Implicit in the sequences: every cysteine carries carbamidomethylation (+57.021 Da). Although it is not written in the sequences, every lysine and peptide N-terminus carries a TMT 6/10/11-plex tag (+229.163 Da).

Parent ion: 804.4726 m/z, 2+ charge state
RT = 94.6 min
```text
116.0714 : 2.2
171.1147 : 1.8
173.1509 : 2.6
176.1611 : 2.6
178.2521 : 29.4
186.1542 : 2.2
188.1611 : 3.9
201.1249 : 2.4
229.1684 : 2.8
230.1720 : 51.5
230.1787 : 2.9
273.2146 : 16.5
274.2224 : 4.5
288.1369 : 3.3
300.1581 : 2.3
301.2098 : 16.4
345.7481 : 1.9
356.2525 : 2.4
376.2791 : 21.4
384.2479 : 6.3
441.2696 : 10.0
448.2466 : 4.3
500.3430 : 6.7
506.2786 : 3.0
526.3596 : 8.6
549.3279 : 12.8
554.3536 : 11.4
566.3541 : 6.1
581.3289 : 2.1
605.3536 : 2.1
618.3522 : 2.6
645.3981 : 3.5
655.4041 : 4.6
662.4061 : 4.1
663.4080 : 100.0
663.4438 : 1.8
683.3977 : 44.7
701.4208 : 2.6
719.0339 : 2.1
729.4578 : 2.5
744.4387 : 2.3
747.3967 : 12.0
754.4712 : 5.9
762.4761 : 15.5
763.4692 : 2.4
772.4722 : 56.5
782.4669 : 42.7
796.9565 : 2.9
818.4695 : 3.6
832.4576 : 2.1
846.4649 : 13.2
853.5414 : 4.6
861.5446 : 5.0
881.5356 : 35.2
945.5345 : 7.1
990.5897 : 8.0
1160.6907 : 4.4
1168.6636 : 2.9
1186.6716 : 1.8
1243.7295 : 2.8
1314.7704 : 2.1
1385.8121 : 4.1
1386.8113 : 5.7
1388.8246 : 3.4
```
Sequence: AM(ox)GIEVVPW(kyn)K
Confidence: fairly high, 90%
Mods: oxidation on M2 and oxidation to kynurenine on W9
Chemical formula: C68[13C]8H124N14[15N]2O19S
Calculated monoisotopic mass: 1606.9158 Da
Precursor mass error: +9.2 ppm
Protein: Thioredoxin-disulfide reductase (Dhaf_2475, B8FU89)
Location: 78-87
Species: Desulfitobacterium hafniense
Observed mass: 1606.931 Da
Explained peaks: 230.1720 tag ion, 273.2146 a(1), 300.1581 GIE internal, 301.2098 b(1), 376.2791 y(1), 384.2479 b(2)-CH4SO, 441.2696 b(3)-CH4SO, 448.2466 b(2), 549.3279 y(2)-NH3, 554.3536 b(4)-CH4SO, 566.3541 y(2), 618.3522 b(4), 645.3981 y(3)-H2O, 663.4080 y(3), 683.3977 b(5)-CH4SO, 747.3967 b(5), 762.4761 y(4), 772.4722 prec-CH4SO^2, 782.4669 b(6)-CH4SO, 818.4695 a(6), 846.4649 b(6), 861.5446 y(5), 881.5356 b(7)-CH4SO, 945.5345 b(7), 990.5897 y(6), 1160.6907 y(8), 1168.6636 b(9)-CH4SO, 1243.7295 y(9)-CH4SO

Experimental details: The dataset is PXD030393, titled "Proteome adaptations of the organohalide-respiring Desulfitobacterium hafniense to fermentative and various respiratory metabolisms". Sampled organism(s): Desulfitobacterium hafniense DCB-2. Sample details: strain: DCB-2; material: cells; extract: OFF-Gel peptide fraction; fraction: 06. Proteolytic enzyme: trypsin. Instrument = Orbitrap Fusion Lumos; fragmentation = HCD.